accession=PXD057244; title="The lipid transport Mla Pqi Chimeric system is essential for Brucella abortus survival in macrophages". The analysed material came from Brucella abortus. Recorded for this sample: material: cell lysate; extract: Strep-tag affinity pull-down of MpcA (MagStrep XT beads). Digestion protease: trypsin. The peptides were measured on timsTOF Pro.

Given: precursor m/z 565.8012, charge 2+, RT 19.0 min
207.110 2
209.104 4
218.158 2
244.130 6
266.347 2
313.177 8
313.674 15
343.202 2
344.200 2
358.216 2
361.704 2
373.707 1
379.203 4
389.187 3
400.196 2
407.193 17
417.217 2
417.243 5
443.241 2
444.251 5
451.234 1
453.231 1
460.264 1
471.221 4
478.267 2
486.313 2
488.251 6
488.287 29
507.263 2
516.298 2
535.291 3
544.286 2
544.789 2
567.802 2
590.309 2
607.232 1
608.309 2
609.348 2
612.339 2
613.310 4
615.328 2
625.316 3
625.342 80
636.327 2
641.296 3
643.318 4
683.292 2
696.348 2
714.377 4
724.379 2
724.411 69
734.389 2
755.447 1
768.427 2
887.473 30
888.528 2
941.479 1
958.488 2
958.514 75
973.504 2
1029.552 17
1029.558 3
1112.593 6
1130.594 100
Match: TAAYVHALER
P(correct): 0.99
Elemental formula: C50H79N15O15 | Theoretical neutral mass: 1129.5880 Da | Mass error: -0.1 ppm | Explained intensity: 81% | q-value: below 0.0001 | Protein match: Glutamate dehydrogenase (BruAb1_0222, Q57FF3) | Species: Brucella abortus | Measured neutral mass: 1129.588 Da | Order not shown by the fragments: L8-R10
Explained peaks:
ion	m/z
y3	417.243
y4	488.287
y5	625.342
y5++	313.177
y6	724.411
y7	887.473
y8	958.514
y9	1029.552
b3	244.130
b4	407.193
b6	643.318
y5-NH3	608.309
y8-NH3	941.479
b4-H2O	389.187
b5-H2O	488.251
b6-H2O	625.316
b7-H2O	696.348
a6	615.328
precursor	1130.594
int. HA	209.104
int. YVH	400.196